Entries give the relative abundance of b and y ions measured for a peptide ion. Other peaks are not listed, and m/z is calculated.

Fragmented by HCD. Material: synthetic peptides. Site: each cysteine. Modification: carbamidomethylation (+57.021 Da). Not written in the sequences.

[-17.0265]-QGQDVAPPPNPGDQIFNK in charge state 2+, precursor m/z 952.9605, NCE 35
147.11 Th / 90 y1
261.16 Th / 120 y2
297.12 Th / 350 b3
408.22 Th / 90 y3
412.15 Th / 999 b4
511.21 Th / 180 b5
516.76 Th / 20 y9++
521.31 Th / 30 y4
565.29 Th / 50 y10++
582.25 Th / 60 b6
613.81 Th / 430 y11++
649.37 Th / 60 y5
662.34 Th / 270 y12++
821.42 Th / 20 y7
918.47 Th / 340 y8
1032.51 Th / 40 y9
1129.56 Th / 200 y10
1226.62 Th / 270 y11
1323.67 Th / 360 y12
1394.71 Th / 50 y13

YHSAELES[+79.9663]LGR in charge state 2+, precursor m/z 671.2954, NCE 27
175.12 Th / 40 y1
232.14 Th / 40 y2
301.13 Th / 999 b2
345.22 Th / 70 y3
388.16 Th / 140 b3
459.20 Th / 40 b4
512.22 Th / 30 y4
588.24 Th / 70 b5
589.76 Th / 230 y10++
641.27 Th / 20 y5
701.33 Th / 50 b6
754.35 Th / 50 y6
830.37 Th / 30 b7
883.39 Th / 40 y7
954.43 Th / 110 y8
1041.46 Th / 579 y9

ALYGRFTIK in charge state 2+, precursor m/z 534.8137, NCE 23
147.11 Th / 949 y1
185.13 Th / 539 b2
260.20 Th / 230 y2
348.19 Th / 60 b3
361.24 Th / 30 y3
405.21 Th / 130 b4
442.75 Th / 999 y7++
461.76 Th / 20 b8++
499.30 Th / 460 y8++
508.31 Th / 50 y4
561.31 Th / 50 b5
708.38 Th / 40 b6
721.44 Th / 340 y6
809.43 Th / 320 b7
884.50 Th / 879 y7
922.51 Th / 819 b8